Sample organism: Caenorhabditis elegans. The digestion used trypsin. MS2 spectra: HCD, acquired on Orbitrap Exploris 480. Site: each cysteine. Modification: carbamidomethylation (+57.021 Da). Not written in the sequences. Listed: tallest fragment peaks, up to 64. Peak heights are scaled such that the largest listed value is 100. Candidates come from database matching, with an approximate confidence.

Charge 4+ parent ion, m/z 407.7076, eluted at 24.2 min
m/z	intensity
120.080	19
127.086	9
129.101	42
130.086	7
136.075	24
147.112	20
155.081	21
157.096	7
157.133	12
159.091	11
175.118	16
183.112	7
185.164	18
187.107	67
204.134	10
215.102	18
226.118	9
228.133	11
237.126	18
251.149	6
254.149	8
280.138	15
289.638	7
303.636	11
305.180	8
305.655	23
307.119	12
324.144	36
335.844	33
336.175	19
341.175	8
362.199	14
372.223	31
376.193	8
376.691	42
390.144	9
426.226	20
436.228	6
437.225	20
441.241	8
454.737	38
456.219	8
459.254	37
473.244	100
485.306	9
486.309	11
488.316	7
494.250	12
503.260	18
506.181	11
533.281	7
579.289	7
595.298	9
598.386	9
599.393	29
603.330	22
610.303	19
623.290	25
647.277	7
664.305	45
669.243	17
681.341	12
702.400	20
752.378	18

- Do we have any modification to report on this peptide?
  No modifications to list.

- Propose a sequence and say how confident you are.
  WHIGEPGVAAHPNSR, very high, 99%

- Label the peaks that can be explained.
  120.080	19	n/a
127.086	9	int(PG-CO)
129.101	42	int(GV-CO)
130.086	7	n/a
136.075	24	n/a
147.112	20	n/a
155.081	21	int(PG)
157.096	7	int(GV)
157.133	12	n/a
159.091	11	immonium W
175.118	16	y(1)
183.112	7	n/a
185.164	18	n/a
187.107	67	n/a
204.134	10	n/a
215.102	18	n/a
226.118	9	n/a
228.133	11	int(GVA)
237.126	18	y(4)++
251.149	6	int(HI)
254.149	8	int(PGV)
280.138	15	int(AAH)
289.638	7	n/a
303.636	11	n/a
305.180	8	n/a
305.655	23	y(5)++
307.119	12	n/a
324.144	36	b(2)
335.844	33	y(10)+++
336.175	19	n/a
341.175	8	y(6)++
362.199	14	n/a
372.223	31	n/a
376.193	8	y(3)
376.691	42	y(7)++
390.144	9	n/a
426.226	20	y(8)++
436.228	6	n/a
437.225	20	b(3)
441.241	8	n/a
454.737	38	y(9)++
456.219	8	b(13)+++
459.254	37	n/a
473.244	100	y(4)
485.306	9	n/a
486.309	11	n/a
488.316	7	n/a
494.250	12	b(4)
503.260	18	y(10)++
506.181	11	n/a
533.281	7	int(PGVAAH)
579.289	7	n/a
595.298	9	a(5)
598.386	9	n/a
599.393	29	n/a
603.330	22	n/a
610.303	19	y(5)
623.290	25	b(5)
647.277	7	n/a
664.305	45	y(6)-NH3
669.243	17	n/a
681.341	12	y(6)
702.400	20	n/a
752.378	18	y(7)

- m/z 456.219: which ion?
  m/z 456.219, ion b(13)+++, the first 13 residues (WHIGEPGVAAHPN), charge 3+.

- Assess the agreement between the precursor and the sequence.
  -0.1 ppm, based on a calculated m/z of 407.7077.

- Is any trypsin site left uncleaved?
  Missed cleavages: none.